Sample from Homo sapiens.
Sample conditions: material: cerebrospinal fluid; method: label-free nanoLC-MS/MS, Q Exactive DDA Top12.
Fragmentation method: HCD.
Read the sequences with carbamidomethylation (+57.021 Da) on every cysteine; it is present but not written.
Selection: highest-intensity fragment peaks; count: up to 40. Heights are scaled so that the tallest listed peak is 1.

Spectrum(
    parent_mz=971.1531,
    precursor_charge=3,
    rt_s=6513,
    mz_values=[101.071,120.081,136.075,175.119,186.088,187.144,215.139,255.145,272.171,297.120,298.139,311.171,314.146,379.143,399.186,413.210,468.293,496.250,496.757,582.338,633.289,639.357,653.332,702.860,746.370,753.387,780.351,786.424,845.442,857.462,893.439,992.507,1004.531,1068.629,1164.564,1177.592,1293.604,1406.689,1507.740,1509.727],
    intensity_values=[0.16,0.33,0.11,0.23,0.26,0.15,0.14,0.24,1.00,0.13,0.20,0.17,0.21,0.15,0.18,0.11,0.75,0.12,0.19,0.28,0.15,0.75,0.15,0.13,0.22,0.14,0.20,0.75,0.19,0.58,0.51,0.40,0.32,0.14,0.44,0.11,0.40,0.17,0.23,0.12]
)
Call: FPAETYALVGQQVTLECFAFGNPVPR
Posterior probability: 99%
Other contenders: -
Calculated monoisotopic mass: 2910.4375 Da
Error: +0.0 ppm
Matched intensity: 85%
Source protein: Contactin-2 (CNTN2, Q02246)
Protein's organism: Homo sapiens
Neutral mass: 2910.437 Da
Stretches of unproven order: F1-A7, G10-Q11, Q12-V13, P23-V24
What each peak is:
* 175.12 = y1
* 272.17 = y2
* 468.29 = y4
* 582.34 = y5
* 639.36 = y6
* 786.42 = y7
* 857.46 = y8
* 1004.53 = y9
* 1164.56 = y10
* 1293.60 = y11
* 1406.69 = y12
* 1507.74 = y13
* 780.35 = b7
* 893.44 = b8
* 992.51 = b9
* 1177.59 = b11
* 255.15 = y2-NH3
* 186.09 = int. GQ
* 187.14 = int. TL-CO
* 215.14 = int. TL
* 298.14 = int. PAE
* 311.17 = int. NPV
* 314.15 = int. GQQ
* 379.14 = int. CFA
* 399.19 = int. PAET
* 633.29 = int. PAETYA
* 101.07 = Imm-Q
* 120.08 = Imm-F
* 136.08 = Imm-Y